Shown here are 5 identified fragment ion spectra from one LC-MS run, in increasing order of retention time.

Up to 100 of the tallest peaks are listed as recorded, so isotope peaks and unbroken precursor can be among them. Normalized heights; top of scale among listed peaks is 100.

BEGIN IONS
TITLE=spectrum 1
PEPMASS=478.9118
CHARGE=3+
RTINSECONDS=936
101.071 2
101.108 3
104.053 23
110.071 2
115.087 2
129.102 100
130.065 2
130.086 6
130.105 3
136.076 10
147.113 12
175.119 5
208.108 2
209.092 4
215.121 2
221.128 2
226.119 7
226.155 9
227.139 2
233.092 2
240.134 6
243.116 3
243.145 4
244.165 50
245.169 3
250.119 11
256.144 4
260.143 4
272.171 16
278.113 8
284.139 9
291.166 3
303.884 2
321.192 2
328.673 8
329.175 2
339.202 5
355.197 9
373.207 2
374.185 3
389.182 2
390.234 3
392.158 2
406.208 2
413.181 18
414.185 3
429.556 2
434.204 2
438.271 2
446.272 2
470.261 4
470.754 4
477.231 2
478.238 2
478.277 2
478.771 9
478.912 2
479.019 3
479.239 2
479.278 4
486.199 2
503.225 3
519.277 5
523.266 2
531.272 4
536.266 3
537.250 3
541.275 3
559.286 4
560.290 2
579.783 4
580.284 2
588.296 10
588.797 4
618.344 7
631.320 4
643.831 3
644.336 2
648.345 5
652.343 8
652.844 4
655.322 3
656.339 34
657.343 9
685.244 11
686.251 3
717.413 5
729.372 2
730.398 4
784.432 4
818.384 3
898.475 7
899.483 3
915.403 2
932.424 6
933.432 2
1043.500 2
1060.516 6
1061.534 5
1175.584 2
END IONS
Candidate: MKNYNKPWEPK - 0.99
Bond coverage: 10 of 10
From protein: ATP synthase F(0) complex subunit 8 (MT-ATP8, P03928)
Protein positions: 44-54
Observed mass: 1433.714 Da
Peak labels: 129.102 (y1-18), 244.165 (y2), 656.339 (y5), 104.053 (M immonium), 413.181 (int. PWE), 147.113 (y1), 588.296 (y9^2), 136.076 (Y immonium), 226.155 (y2-18), 355.197 (y3-18), 657.343 (y5 M+1), 328.673 (y5^2), 652.343 (y10^2), 898.475 (y7), 130.086 (y1-17), 1061.534 (y8), 531.272 (y8^2), 588.797 (y9^2 M+1), 260.143 (b2), 559.286 (y4), 652.844 (y10^2 M+1), 579.783 (y9-17^2), 784.432 (y6), 374.185 (b3), 245.169 (y2 M+1), 130.105 (y1-18 M+1), 541.275 (y4-18), 643.831 (y10-17^2), 243.116 (b2-17), 414.185 (int. PWE M+1), 537.250 (b4), 101.108 (K immonium), 899.483 (y7 M+1), 392.158 (int. NYN), 406.208 (int. KNY), 373.207 (y3), 329.175 (y5^2 M+1), 644.336 (y10-17^2 M+1), 1175.584 (y9), 478.912 (p^3), 560.290 (y4 M+1), 227.139 (y2-17), 580.284 (y9-17^2 M+1)

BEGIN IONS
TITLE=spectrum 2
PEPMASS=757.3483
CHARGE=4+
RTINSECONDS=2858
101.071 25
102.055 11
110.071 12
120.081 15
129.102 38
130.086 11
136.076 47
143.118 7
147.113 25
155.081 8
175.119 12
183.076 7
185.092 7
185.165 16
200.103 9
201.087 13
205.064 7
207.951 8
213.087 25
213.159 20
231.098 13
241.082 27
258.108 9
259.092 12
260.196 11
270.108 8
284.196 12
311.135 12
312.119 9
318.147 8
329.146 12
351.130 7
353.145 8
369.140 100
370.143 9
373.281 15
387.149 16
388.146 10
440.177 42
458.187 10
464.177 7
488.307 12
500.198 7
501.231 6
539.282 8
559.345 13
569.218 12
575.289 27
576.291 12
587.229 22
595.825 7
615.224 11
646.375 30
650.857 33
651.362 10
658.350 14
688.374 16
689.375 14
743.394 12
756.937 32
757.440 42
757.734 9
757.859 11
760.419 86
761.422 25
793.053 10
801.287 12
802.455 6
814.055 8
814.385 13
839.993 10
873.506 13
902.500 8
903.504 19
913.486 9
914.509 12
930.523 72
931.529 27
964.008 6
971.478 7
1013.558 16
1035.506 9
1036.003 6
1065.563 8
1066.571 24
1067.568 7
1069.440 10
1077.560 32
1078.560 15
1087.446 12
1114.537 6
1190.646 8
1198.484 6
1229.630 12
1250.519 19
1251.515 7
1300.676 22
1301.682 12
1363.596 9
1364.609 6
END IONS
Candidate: EEQAEPDGTEDADKSAYLM[Oxidation]GLNSADLLK - 0.99
Bond coverage: 17 of 27
From protein: Myosin-6 (MYH6, P13533)
Protein positions: 371-398
Observed mass: 3025.364 Da
Peak labels: 369.140 (b3-18), 760.419 (y7), 930.523 (y9), 136.076 (Y immonium), 440.177 (b4-18), 129.102 (y1-18), 1077.560 (y10), 646.375 (y6), 241.082 (b2-18), 931.529 (y9 M+1), 101.071 (Q immonium), 147.113 (y1), 213.087 (int. PD), 761.422 (y7 M+1), 587.229 (b5), 387.149 (b3), 1013.558 (y10-64), 373.281 (y3), 1078.560 (y10 M+1), 814.385 (y23^3 M+1), 231.098 (a2), 873.506 (y8), 559.345 (y5), 201.087 (int. AE), 259.092 (b2), 569.218 (b5-18), 329.146 (int. EQA), 311.135 (int. EQA-18), 743.394 (y7-17), 488.307 (y4), 615.224 (int. PDGTED), 130.086 (y1-17), 260.196 (y2), 102.055 (a1), 458.187 (b4), 388.146 (int. NSAD), 1035.506 (y19^2), 200.103 (int. QA), 258.108 (int. EQ), 370.143 (b3-18 M+1), 539.282 (y10^2), 318.147 (int. LM[Oxidation]G), 1190.646 (y11), 270.108 (int. PDG), 814.055 (y23^3), 500.198 (int. PDGTE), 205.064 (int. M[Oxidation]G), 185.092 (int. PD-28), 595.825 (y11^2), 183.076 (int. AE-18), 1036.003 (y19^2 M+1), 1114.537 (y21^2)

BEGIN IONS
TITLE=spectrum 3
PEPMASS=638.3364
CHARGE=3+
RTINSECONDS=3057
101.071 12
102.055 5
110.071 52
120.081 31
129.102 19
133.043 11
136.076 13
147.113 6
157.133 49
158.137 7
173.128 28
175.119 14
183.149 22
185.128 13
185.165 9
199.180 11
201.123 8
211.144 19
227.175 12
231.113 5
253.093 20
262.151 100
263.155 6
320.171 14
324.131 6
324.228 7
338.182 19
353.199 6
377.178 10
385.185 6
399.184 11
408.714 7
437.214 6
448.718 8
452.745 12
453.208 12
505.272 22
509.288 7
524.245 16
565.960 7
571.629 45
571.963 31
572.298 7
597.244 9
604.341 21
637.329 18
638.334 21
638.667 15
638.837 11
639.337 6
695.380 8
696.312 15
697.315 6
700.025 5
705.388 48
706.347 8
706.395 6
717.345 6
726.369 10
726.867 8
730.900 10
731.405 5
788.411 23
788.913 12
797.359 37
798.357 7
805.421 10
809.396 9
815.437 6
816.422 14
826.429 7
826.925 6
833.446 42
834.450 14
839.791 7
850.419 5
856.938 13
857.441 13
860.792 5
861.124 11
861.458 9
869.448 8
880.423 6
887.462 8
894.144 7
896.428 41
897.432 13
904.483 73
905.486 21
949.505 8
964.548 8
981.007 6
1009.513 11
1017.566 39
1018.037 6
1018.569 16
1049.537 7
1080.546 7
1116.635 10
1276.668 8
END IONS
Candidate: SLHDALC[Carbamidomethyl]VLAQTVKDSR - 0.99
Bond coverage: 15 of 16
From protein: T-complex protein 1 subunit beta (CCT2, P78371)
Protein positions: 389-405
Observed mass: 1911.987 Da
Peak labels: 262.151 (y2), 904.483 (y8), 110.071 (H immonium), 157.133 (int. AL-28), 705.388 (y6), 571.629 (y15^3), 833.446 (y7), 896.428 (b8), 1017.566 (y9), 797.359 (b7), 571.963 (y15^3 M+1), 173.128 (a2), 788.411 (y14^2), 505.272 (y4), 905.486 (y8 M+1), 638.334 (p^3), 604.341 (y5), 253.093 (int. HD), 338.182 (b3), 524.245 (b5), 1018.569 (y9 M+1), 638.667 (p^3 M+1), 320.171 (b3-18), 834.450 (y7 M+1), 816.422 (y7-17), 175.119 (y1), 897.432 (b8 M+1), 857.441 (y15^2 M+1), 185.128 (int. AL), 856.938 (y15^2), 453.208 (b4), 452.745 (y8^2), 788.913 (y14^2 M+1), 101.071 (Q immonium), 1009.513 (b9), 399.184 (b7^2), 133.043 (C(cam) immonium), 1116.635 (y10), 730.900 (y13^2), 377.178 (y3), 201.123 (b2), 695.380 (y12^2), 887.462 (y8-17), 448.718 (b8^2), 1276.668 (y11), 798.357 (b7 M+1), 158.137 (int. AL-28 M+1), 509.288 (y9^2), 1080.546 (b10), 826.429 (b15^2), 408.714 (y7-17^2), 572.298 (y15^3 M+2), 815.437 (y7-18), 706.395 (y6 M+1), 437.214 (int. LHDA), 324.131 (int. HDA), 263.155 (y2 M+1), 353.199 (y6^2), 826.925 (b15^2 M+1), 731.405 (y13^2 M+1)

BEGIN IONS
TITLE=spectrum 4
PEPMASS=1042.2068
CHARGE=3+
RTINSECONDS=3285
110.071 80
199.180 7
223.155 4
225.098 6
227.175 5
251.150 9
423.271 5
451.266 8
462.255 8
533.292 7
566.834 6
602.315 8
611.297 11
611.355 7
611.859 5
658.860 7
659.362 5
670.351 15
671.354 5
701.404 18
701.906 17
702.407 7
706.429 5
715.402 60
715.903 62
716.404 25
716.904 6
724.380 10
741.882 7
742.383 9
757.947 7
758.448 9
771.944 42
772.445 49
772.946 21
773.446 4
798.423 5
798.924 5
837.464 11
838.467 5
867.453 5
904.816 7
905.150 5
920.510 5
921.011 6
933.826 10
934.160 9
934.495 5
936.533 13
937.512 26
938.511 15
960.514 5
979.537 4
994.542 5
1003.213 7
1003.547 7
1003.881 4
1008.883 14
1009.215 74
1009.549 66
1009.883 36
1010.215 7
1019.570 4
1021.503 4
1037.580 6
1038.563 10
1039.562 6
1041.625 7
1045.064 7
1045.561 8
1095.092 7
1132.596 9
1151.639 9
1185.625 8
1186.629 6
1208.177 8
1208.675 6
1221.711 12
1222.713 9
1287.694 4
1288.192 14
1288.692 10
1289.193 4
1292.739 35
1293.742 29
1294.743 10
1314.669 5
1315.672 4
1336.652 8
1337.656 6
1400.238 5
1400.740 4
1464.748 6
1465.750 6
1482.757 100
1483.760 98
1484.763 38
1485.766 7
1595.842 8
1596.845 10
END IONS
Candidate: LLSHC[Carbamidomethyl]LLVTLAARFPADFTAEAHAAWDK - 0.90
Bond coverage: 9 of 27
From protein: Hemoglobin subunit zeta (HBZ, P02008)
Protein positions: 101-128
Observed mass: 3123.599 Da
Peak labels: 110.071 (H immonium), 1292.739 (b12), 1293.742 (b12 M+1), 936.533 (b8), 1221.711 (b11), 611.297 (b5), 837.464 (b7), 1294.743 (b12 M+2), 724.380 (b6), 1222.713 (b11 M+1), 451.266 (b4), 199.180 (a2), 611.355 (b11^2), 1037.580 (b9), 566.834 (b10-18^2), 611.859 (b11^2 M+1), 423.271 (a4), 227.175 (b2), 838.467 (b7 M+1), 1019.570 (b9-18)

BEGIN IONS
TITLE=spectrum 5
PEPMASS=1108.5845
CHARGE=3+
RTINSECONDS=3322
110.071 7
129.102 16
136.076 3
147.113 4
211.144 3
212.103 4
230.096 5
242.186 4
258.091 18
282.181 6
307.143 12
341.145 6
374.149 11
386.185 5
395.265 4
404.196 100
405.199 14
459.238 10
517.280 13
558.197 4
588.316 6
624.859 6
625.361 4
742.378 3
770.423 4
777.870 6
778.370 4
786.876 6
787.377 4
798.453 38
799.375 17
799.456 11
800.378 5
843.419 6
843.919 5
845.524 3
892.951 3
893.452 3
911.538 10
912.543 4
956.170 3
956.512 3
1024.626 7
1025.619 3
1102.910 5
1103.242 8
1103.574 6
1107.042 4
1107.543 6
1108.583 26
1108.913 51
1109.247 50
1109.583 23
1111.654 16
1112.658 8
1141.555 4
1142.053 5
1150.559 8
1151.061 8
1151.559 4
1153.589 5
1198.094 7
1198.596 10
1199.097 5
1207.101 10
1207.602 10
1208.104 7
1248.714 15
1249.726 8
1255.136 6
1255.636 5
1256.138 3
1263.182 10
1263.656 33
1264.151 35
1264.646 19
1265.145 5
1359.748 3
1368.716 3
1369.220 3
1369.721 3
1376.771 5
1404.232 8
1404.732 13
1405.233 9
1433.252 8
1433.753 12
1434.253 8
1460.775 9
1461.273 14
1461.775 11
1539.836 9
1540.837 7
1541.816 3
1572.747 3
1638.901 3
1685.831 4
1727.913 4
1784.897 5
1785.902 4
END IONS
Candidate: LKGC[Carbamidomethyl]PNEPNFGSLSALVYQHSIIPLALPC[Carbamidomethyl]K - 0.99
Bond coverage: 17 of 29
From protein: Tensin-1 (TNS1, Q9HBL0)
Protein positions: 1642-1671
Observed mass: 3322.732 Da
Peak labels: 404.196 (y3), 1108.913 (p^3 M+1), 1109.247 (p^3 M+2), 798.453 (y7), 1108.583 (p^3), 1109.583 (p^3 M+3), 258.091 (int. C[Carbamidomethyl]P), 799.375 (b7), 129.102 (y1-18), 1111.654 (y10), 1248.714 (y11), 1461.273 (b27^2 M+1), 405.199 (y3 M+1), 517.280 (y4), 1404.732 (b26^2 M+1), 307.143 (y2), 1433.753 (y26^2 M+1), 799.456 (y7 M+1), 1461.775 (b27^2 M+2), 1263.182 (y23^2), 459.238 (b4), 1207.602 (b22^2 M+1), 911.538 (y8), 1198.596 (b22-18^2 M+1), 1207.101 (b22^2), 1539.836 (y13), 1460.775 (b27^2), 1405.233 (b26^2 M+2), 1112.658 (y10 M+1), 1150.559 (b21^2), 1404.232 (b26^2), 1103.242 (p-17^3 M+1), 1151.061 (b21^2 M+1), 1434.253 (y26^2 M+2), 1249.726 (y11 M+1), 1433.252 (y26^2), 110.071 (H immonium), 1198.094 (b22-18^2), 1208.104 (b22^2 M+2), 1024.626 (y9), 1540.837 (y13 M+1), 341.145 (int. PNE), 1255.136 (b23-17^2), 624.859 (y11^2), 1103.574 (p-17^3 M+2), 588.316 (y5), 282.181 (b3-17), 843.419 (b16^2), 777.870 (b15-18^2), 786.876 (b15^2), 1142.053 (b21-18^2 M+1), 1199.097 (b22-18^2 M+2), 230.096 (int. C[Carbamidomethyl]P-28), 800.378 (b7 M+1), 1784.897 (b17), 386.185 (y3-18), 1255.636 (b23-17^2 M+1), 1102.910 (p-17^3), 843.919 (b16^2 M+1), 1376.771 (y12), 1151.559 (b21^2 M+2), 242.186 (b2), 212.103 (int. PN), 912.543 (y8 M+1), 625.361 (y11^2 M+1), 787.377 (b15^2 M+1), 1785.902 (b17 M+1), 147.113 (y1), 778.370 (b15-18^2 M+1), 770.423 (y13^2), 1141.555 (b21-18^2), 395.265 (int. IPLA), 1685.831 (b16), 1256.138 (b23-17^2 M+2), 892.951 (b17^2), 1638.901 (y14), 136.076 (Y immonium), 1369.721 (b25^2 M+2), 1572.747 (b15), 1369.220 (b25^2 M+1), 1359.748 (y12-17), 211.144 (int. IP), 1368.716 (b25^2), 893.452 (b17^2 M+1)

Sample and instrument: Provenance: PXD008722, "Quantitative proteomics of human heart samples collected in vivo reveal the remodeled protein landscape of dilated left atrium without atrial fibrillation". Source organism: Homo sapiens. Tissue homogenized, TCA precipitated, reduced/alkylated, Lys-C/trypsin in-solution digest, C18 SepPak desalting, high-pH reversed-phase prefractionation into 12 fractions; nano-LC C18 1 h gradient, Q Exactive HF, positive ESI, data-dependent Top12 HCD. Experimental condition: material: right atrium biopsy; clinical group: mitral valve regurgitation; fraction: 6. The enzyme used for digestion was trypsin. Ion dissociation was performed by HCD.